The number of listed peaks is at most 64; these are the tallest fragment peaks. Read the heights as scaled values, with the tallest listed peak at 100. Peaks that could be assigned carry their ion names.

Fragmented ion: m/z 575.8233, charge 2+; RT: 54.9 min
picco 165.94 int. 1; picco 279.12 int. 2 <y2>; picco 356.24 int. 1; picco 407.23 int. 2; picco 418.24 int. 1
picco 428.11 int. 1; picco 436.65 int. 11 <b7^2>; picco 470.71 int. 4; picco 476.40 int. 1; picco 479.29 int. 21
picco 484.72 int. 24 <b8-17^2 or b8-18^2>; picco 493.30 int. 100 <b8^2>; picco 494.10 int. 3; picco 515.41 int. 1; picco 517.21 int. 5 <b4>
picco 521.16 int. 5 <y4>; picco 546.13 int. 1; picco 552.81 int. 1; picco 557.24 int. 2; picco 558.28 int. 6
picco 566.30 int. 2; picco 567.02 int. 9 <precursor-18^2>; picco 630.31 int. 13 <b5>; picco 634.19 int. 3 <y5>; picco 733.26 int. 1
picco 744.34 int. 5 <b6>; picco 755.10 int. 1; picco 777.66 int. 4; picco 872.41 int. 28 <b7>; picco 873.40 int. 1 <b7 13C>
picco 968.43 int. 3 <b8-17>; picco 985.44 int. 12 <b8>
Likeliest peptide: RFNVLNQIF, 99%
Chemical formula: C54H83N15O13
Precursor mass error: +2.2 ppm
Explained intensity: 80%
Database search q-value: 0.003
From protein: Ankyrin repeat domain-containing protein 55 (ANKRD55, Q3KP44)
Taxon: Homo sapiens
Specificity: one end was not made by the enzyme

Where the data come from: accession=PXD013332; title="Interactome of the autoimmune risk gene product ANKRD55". The sample was obtained from Homo sapiens. The sample: strain: HEK293; material: cells; genotype: overexpression of FLAG-ANKRD55 isoform 001; extract: total protein extract, FLAG immunoprecipitate; method: nanoLC-MS/MS, LTQ Orbitrap XL, DDA CID. Proteins were subjected to digestion with trypsin. These are CID spectra. Fragment m/z values are accurate only to about 0.5.